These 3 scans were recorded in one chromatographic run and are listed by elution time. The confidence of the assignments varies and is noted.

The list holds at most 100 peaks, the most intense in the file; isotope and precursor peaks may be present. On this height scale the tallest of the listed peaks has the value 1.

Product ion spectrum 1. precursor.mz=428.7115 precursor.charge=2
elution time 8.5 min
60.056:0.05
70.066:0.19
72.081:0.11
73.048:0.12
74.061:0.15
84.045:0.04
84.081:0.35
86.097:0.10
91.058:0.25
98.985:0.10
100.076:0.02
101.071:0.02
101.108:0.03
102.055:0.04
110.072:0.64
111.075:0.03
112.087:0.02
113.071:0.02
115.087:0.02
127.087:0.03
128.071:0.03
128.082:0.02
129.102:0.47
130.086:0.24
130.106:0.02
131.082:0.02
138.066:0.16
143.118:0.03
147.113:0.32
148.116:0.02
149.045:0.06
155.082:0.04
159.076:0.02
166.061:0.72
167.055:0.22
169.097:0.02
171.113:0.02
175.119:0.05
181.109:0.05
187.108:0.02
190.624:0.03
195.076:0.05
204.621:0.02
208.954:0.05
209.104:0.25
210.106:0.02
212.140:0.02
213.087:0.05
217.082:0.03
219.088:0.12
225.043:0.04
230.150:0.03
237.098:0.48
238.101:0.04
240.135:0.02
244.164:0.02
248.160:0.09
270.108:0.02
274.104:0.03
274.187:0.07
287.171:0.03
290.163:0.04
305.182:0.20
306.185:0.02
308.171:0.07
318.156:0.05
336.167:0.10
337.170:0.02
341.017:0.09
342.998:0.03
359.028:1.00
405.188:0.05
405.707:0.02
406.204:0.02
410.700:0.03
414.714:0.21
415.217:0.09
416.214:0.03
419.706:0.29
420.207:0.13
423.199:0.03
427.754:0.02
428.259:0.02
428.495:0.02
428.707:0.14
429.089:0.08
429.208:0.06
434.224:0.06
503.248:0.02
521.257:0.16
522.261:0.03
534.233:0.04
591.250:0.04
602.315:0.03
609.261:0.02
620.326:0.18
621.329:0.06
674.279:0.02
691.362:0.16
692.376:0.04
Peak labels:
ion	m/z
y1 +K	147.113
y2 +T	248.160
y3 +G	305.182
y4 +E	434.224
y5 +S	521.257
y6 +V	620.326
y7 +A	691.362
b1 +[Formyl]-H	166.061
b2 +A	237.098
b3 +V	336.167
b4 +S	423.199
b6 +EG	609.261
y1-H2O	129.102
y1-NH3	130.086
y2-H2O	230.150
y3-H2O	287.171
y4-H2O	416.214
y5-H2O	503.248
y6-H2O	602.315
b2-H2O	219.088
b3-H2O	318.156
b4-H2O	405.188
b5-H2O	534.233
b6-H2O	591.250
a1	138.066
a2	209.104
a3	308.171
parent-H2O++	419.706
internal-GT-CO	131.082
internal-AV-CO	143.118
internal-GT	159.076
internal-VS-H2O	169.097
internal-AV	171.113
internal-VS	187.108
internal-SE	217.082
internal-SEG	274.104
imm(V)	72.081
imm(T)	74.061
imm(E-H2O)	84.045
imm(K-NH3)	84.081
imm(K)	101.108
imm(E)	102.055
imm(H)	110.072
imm(H) M+1	111.075
y1-H2O M+1	130.106
y1 M+1	148.116
a2 M+1	210.106
b2 M+1	238.101
y3 M+1	306.185
b3 M+1	337.170
parent-H2O++ M+1	420.207
y5 M+1	522.261
y6 M+1	621.329
Assignment: [Formyl]-HAVSEGTK, high

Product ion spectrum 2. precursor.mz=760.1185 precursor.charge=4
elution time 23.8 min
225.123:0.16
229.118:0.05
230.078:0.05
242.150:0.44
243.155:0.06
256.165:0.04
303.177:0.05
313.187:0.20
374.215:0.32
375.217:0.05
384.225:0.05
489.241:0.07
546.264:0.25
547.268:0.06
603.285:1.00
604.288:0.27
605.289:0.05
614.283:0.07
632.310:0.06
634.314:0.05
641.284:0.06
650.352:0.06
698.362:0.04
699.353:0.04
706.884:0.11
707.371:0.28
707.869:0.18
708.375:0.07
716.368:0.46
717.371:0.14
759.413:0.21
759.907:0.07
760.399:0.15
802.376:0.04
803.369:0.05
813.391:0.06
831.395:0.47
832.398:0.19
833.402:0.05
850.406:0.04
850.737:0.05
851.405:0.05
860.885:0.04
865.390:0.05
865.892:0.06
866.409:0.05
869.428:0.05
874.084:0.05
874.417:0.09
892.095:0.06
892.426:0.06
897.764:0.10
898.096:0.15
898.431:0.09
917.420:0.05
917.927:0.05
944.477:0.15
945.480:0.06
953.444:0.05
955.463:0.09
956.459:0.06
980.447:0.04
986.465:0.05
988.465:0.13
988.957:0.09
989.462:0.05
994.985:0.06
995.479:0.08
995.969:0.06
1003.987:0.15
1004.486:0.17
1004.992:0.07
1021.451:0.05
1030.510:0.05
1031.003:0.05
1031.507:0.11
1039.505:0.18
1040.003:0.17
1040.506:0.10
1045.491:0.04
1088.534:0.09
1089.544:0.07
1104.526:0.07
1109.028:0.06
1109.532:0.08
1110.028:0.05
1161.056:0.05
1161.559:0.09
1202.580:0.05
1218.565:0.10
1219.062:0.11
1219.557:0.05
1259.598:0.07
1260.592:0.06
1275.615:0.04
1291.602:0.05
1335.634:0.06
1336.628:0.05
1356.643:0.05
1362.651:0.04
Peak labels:
ion	m/z
y3 +AGR	303.177
y4 +A	374.215
y5 +D	489.241
y6 +G	546.264
y7 +G	603.285
y8 +L	716.368
y9 +D	831.395
y10 +L	944.477
y11 +S	1031.507
y12 +G	1088.534
y13 +N	1202.580
y14 +G	1259.598
y15 +P	1356.643
b2 +LQ	242.150
b3 +A	313.187
b4 +A	384.225
y8-H2O	698.362
y9-H2O	813.391
b2-NH3	225.123
internal-LD	229.118
internal-DN	230.078
internal-AAL	256.165
b2 M+1	243.155
y4 M+1	375.217
y6 M+1	547.268
y7 M+1	604.288
y7 M+2	605.289
y8 M+1	717.371
y9 M+1	832.398
y9 M+2	833.402
y10 M+1	945.480
y12 M+1	1089.544
y14 M+1	1260.592
Assignment: LQAALDNEAGGRPAM[Carbamidomethyl]EPGNGSLDLGGDAAGR, low; or LQAALDNEAGGRPAME[Carbamidomethyl]PGNGSLDLGGDAAGR, very low
Too few site-determining ions to place the modification firmly.

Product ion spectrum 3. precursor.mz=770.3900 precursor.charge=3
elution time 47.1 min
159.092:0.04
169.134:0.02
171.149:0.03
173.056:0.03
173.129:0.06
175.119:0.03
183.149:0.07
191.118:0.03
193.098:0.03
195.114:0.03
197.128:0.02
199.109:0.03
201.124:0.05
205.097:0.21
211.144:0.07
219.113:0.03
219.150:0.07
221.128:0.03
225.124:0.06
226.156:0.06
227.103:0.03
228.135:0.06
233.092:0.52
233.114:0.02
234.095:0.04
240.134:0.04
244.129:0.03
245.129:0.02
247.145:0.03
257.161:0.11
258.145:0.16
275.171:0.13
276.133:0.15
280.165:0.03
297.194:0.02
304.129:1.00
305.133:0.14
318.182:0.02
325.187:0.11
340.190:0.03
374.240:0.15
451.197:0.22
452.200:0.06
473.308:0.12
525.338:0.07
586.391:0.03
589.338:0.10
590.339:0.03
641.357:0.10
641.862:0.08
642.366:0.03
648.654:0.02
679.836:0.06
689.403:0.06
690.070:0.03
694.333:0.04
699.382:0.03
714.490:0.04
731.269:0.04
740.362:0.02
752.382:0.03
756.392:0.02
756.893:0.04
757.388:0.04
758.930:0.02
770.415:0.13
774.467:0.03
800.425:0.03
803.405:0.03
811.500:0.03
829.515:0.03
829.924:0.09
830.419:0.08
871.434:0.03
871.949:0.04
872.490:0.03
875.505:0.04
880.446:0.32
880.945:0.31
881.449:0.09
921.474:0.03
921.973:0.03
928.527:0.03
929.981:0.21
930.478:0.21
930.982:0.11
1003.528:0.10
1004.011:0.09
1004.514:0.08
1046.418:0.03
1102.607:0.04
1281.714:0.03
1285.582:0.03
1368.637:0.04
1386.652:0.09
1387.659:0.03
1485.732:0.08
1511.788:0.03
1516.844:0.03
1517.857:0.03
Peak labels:
ion	m/z
y2 +QK	275.171
y3 +V	374.240
y4 +V	473.308
y5 +I	586.391
y6 +K	714.490
y7 +D	829.515
y11	1281.714
y11++	641.357
y13++ +DD	756.392
y14++ +F	829.924
y15++ +T	880.446
y16++ +V	929.981
b2 +[Formyl]-GF	233.092
b3 +A	304.129
b4 +F	451.197
y2-H2O	257.161
y2-NH3	258.145
y7-H2O	811.500
y15-H2O++	871.434
y16-NH3++	921.474
a2	205.097
a3	276.133
internal-VT-CO	173.129
internal-FA-CO	191.118
internal-VT	201.124
internal-FA	219.113
internal-FV-CO	219.150
internal-VQ	228.135
internal-DK	244.129
internal-FV	247.145
internal-AFV	318.182
b2 M+1	234.095
b3 M+1	305.133
b4 M+1	452.200
y11++ M+1	641.862
y11++ M+2	642.366
y13++ M+1	756.893
y13++ M+2	757.388
y14++ M+1	830.419
y15++ M+1	880.945
y15++ M+2	881.449
y16-NH3++ M+1	921.973
y16++ M+1	930.478
y16++ M+2	930.982
Assignment: [Formyl]-GFAFVTFDDHDTVDKIVVQK, high

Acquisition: Source species: Mus musculus. The study asks how the GPCR Gpr54, activated by kisspeptin-10 (Kp-10), controls Src kinase activity in osteoclasts. Gpr54 was immunoprecipitated from RAW264.7 macrophage lysates with or without 20 minutes of Kp-10 treatment, and co-precipitated proteins, especially phosphatases, were identified by label-free mass spectrometry. Enzymatic digestion was performed using trypsin. The spectra come from Q Exactive, and fragmentation was by HCD.